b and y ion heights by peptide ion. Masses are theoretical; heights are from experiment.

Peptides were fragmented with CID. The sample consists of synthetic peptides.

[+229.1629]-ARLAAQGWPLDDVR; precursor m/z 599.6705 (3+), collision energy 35
274.187 20 y2+
389.214 2 y3+
449.277 1 b7++
542.317 8 b8++
543.272 1 y9++
578.791 5 y10++
647.385 1 b10++
704.899 13 b11++
714.378 4 y6+
762.412 100 b12++
811.946 1 b13++
840.525 1 b6+
897.547 1 b7+
1083.626 4 b8+

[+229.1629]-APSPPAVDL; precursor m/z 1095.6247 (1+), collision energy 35
485.292 15 b3+
514.287 2 y5+
611.340 88 y6+
698.372 2 y7+
750.435 15 b6+
795.425 43 y8+
849.503 33 b7+
964.530 100 b8+

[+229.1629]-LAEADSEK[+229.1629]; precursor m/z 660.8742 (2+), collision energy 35
343.254 22 b1+
376.276 33 y1+
414.291 18 b2+
454.232 2 y6++
489.751 6 y7++
505.318 8 y2+
543.334 40 b3+
592.350 100 y3+
614.371 15 b4+
707.377 11 y4+
729.398 90 b5+
778.414 29 y5+
816.430 6 b6+
907.457 23 y6+
945.473 20 b7+
978.494 47 y7+

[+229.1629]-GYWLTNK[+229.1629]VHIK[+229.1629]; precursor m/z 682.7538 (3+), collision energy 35
287.192 1 b1+
376.276 9 y1+
450.255 2 b2+
489.360 8 y2+
541.876 2 y5++
598.898 2 y6++
626.419 11 y3+
636.334 3 b3+
649.421 100 y7++
661.387 20 b7++
705.964 2 y8++
710.921 9 b8++
725.487 2 y4+
749.418 1 b4+
779.451 8 b9++
799.003 3 y9++
835.993 5 b10++
850.466 1 b5+
880.535 1 y10++

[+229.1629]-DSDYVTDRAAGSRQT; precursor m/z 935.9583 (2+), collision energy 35
345.197 5 b1+
404.225 1 y3+
423.731 6 y8++
432.229 2 b2+
547.256 33 b3+
548.279 8 y5+
619.316 2 y6+
662.834 50 y12++
690.353 6 y7+
710.319 3 b4+
720.347 1 y13++
734.349 1 b12++
763.863 100 y14++
809.388 4 b5+
812.400 14 b13++
846.454 36 y8+
876.429 14 b14++
910.436 2 b6+
1025.463 44 b7+
1181.564 3 b8+
1324.660 17 y12+
1526.719 2 y14+

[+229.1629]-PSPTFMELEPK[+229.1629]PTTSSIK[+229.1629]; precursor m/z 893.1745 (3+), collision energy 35
376.276 21 y1+
414.255 6 b2+
481.790 1 y7++
489.360 6 y2+
511.308 2 b3+
576.392 5 y3+
612.355 3 b4+
660.419 5 y8++
663.424 6 y4+
708.945 100 y9++
759.424 12 b5+
764.472 17 y5+
773.466 14 y10++
830.008 28 y11++
858.476 65 b11++
865.519 30 y6+
907.002 6 b12++
957.526 7 b13++
960.050 8 y13++
962.572 47 y7+
1008.050 7 b14++
1019.507 20 b7+
1033.584 5 y14++
1051.566 2 b15++
1084.108 3 y15++
1095.082 5 b16++
1132.591 27 b8+
1151.624 7 b17++
1176.150 5 y17++
1261.634 83 b9+
1319.830 1 y8+
1358.686 2 b10+
1416.883 14 y9+
1545.925 2 y10+

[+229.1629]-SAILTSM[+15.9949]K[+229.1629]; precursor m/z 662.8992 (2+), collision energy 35
376.276 22 y1+
388.239 11 b2+
501.323 33 b3+
610.343 33 y3+
614.407 100 b4+
711.391 22 y4+
715.455 11 b5+
824.475 22 y5+

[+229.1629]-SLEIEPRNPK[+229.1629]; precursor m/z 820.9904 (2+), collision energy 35
317.202 8 b1+
376.276 9 y1+
420.766 13 y5++
430.286 8 b2+
473.328 19 y2+
527.808 4 b7++
541.830 7 y7++
559.329 36 b3+
584.830 5 b8++
587.371 8 y3+
606.351 1 y8++
633.356 2 b9++
662.893 3 y9++
672.413 19 b4+
743.473 11 y4+
801.456 76 b5+
840.525 100 y5+
969.568 7 y6+
1054.609 6 b7+
1082.652 15 y7+
1168.652 8 b8+
1211.695 7 y8+
1265.705 1 b9+
1324.779 6 y9+

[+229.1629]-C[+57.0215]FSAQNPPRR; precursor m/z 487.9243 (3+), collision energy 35
175.119 45 y1+
263.166 35 y4++
320.188 10 y5++
331.220 10 y2+
384.217 10 y6++
390.201 20 b1+
419.736 10 y7++
428.273 35 y3+
463.252 30 y8++
525.326 50 y4+
537.269 50 b2+
624.301 55 b3+
639.369 15 y5+
644.327 100 b9++
695.338 50 b4+
823.397 35 b5+
937.440 35 b6+

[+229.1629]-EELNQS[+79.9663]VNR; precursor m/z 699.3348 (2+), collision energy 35
278.118 2 y4++
289.162 22 y2+
342.147 4 y5++
359.213 21 b1+
388.230 51 y3+
399.169 5 y6++
455.711 3 y7++
488.255 45 b2+
520.232 3 y8++
555.229 13 y4+
601.339 100 b3+
683.287 77 y5+
715.382 23 b4+
797.330 9 y6+
843.441 13 b5+
910.414 20 y7+
1010.439 2 b6+
1039.457 6 y8+
1109.508 2 b7+
1223.551 16 b8+

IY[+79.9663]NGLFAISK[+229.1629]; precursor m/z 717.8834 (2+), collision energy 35
357.121 8 b2+
376.276 42 y1+
397.752 1 y5++
463.308 100 y2+
471.164 6 b3+
482.805 4 y7++
528.185 10 b4+
539.827 5 y8++
576.392 44 y3+
641.269 21 b5+
647.429 56 y4+
661.341 4 y9++
788.338 11 b6+
794.497 50 y5+
859.375 17 b7+
907.581 6 y6+
964.603 8 y7+
972.459 29 b8+
1059.491 11 b9+
1078.646 12 y8+

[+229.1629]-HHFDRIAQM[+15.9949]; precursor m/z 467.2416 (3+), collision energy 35
166.053 16 y1+
252.648 21 b2++
294.112 4 y2+
317.671 1 y5++
326.182 14 b3++
365.149 3 y3+
367.229 38 b1+
375.184 5 y6++
383.695 14 b4++
448.718 21 y7++
504.288 19 b2+
517.248 24 y8++
518.288 10 b6++
553.806 27 b7++
617.836 100 b8++
634.334 5 y5+
749.361 17 y6+
766.383 2 b4+
896.429 11 y7+